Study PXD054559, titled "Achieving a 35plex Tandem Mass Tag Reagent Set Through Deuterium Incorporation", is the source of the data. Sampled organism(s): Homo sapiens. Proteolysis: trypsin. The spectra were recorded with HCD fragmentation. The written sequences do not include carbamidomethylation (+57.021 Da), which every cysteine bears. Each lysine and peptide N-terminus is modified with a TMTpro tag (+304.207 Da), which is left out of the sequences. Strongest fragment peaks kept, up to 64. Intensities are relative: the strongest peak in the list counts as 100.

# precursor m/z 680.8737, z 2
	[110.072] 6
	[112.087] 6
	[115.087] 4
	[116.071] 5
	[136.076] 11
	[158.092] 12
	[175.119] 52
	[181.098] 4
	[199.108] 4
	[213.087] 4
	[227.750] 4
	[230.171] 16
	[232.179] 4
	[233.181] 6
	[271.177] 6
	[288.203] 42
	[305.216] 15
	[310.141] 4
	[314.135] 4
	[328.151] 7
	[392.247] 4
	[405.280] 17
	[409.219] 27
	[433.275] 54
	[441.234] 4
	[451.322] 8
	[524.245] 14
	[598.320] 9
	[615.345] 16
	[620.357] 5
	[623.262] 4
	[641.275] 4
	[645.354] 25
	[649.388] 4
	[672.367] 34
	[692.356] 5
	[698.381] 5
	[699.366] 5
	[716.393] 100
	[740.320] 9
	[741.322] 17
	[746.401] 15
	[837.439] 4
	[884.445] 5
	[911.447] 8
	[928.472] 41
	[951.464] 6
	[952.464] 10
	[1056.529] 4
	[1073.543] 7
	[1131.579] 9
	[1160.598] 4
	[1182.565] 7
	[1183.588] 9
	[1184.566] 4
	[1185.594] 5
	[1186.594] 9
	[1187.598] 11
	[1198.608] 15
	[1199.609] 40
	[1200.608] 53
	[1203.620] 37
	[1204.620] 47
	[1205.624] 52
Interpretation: QPDTPTELR, probability 0.99
Modified residues: only the fixed ones
Elemental formula: C52[13C]7H98N14[15N]2O20
Calculated monoisotopic mass: 1359.7319 Da
Explained intensity: 51%
Bond coverage: 5 of 8
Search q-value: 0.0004
Neutral mass: 1359.733 Da
Order not shown by the fragments: P2-D3, P5-E7
Peak labels:
ion	m/z
y6	716.393
b1	433.275
y1	175.119
y2	288.203
y8	928.472
prec-NH3^2+	672.367
b3	645.354
a1	405.280
y5	615.345
tag ion	305.216
b4	746.401
y1-NH3	158.092
y5-NH3	598.320
y8-NH3	911.447
int(PTE)	328.151
b7	1073.543
imm R-NH3	112.087
y2-NH3	271.177
y6-NH3	699.366
y6-H2O	698.381
int(PDT)	314.135
int(TP-H2O)	181.098
int(PTEL)	441.234
int(PDTPTE)	641.275
int(PTE-H2O)	310.141
int(PD)	213.087
int(TP)	199.108
Likely also present: SIDTDDYAR (2+, m/z 680.33): y3 409.219, y4 524.245, b3 620.357, y6 740.320, b6 951.464